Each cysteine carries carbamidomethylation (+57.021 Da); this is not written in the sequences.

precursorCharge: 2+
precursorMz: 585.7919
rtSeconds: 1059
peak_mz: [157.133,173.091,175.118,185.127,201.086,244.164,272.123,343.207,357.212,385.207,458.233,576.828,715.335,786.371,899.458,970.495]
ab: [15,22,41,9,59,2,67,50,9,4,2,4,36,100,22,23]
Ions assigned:
175.118,y1 +R
343.207,y3 +PA
458.233,y4 +D
715.335,y6 +EQ
786.371,y7 +A
899.458,y8 +I
970.495,y9 +A
201.086,b2 +AE
272.123,b3 +A
385.207,b4 +I
173.091,a2
357.212,a4
157.133,internal AI-CO
185.127,internal AI
Best hit: AEAIAEQDPAR [0.99]
Mods: none | Formula: C48H79N15O19 | Theoretical neutral mass: 1169.5677 Da | Precursor mass error: +1.4 ppm | Share of listed intensity explained: 99% | Cleavages seen: 7 of 10 | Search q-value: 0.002 | Precursor neutral mass: 1169.569 Da | Residues the ladder does not order: A1-E2, E6-Q7, P9-A10

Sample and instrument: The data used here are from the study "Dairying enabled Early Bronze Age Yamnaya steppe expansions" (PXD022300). The protease here was trypsin. Analysis was carried out on Q Exactive HF.